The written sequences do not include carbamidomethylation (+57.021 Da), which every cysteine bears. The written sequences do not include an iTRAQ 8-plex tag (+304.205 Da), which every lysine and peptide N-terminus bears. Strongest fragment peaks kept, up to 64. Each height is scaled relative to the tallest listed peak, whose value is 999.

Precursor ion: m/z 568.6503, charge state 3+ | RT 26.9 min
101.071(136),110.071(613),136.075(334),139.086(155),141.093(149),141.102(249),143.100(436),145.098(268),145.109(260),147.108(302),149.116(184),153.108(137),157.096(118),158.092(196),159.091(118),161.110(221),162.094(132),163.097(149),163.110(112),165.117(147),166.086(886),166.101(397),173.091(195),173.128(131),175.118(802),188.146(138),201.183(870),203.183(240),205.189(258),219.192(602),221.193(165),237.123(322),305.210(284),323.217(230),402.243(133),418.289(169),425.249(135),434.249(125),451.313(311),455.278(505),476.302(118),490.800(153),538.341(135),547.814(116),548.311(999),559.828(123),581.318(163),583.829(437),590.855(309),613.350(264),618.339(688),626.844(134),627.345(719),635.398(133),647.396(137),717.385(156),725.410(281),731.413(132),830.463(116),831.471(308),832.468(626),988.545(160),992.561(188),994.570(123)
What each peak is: 166.086 (y1), 237.123 (y2), 455.278 (b3(2+)), 490.800 (b4(2+)), 548.311 (b5(2+)), 583.829 (b6(2+)), 627.345 (b7(2+)), 618.339 (b7-H2O(2+)), 725.410 (b9-H2O(2+)), 305.210 (tag ion)
Candidate sequences:
- GKDADASLTAF [near certain, 99%]
Modifications: only the fixed ones | Molecular formula: C61[13C]14H122N18[15N]2O24 | Monoisotopic mass: 1702.9351 Da | Backbone bonds with an ion: 7 of 10 | Observed mass: 1702.929 Da | Termini: one end was not made by the enzyme | Stretches of unproven order: G1-D3, L8-T9

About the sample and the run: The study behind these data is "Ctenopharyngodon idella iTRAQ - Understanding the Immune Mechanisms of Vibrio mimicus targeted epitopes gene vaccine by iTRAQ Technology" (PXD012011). The sample was prepared from Ctenopharyngodon idella. The sample was digested using trypsin. The instrument was Q Exactive.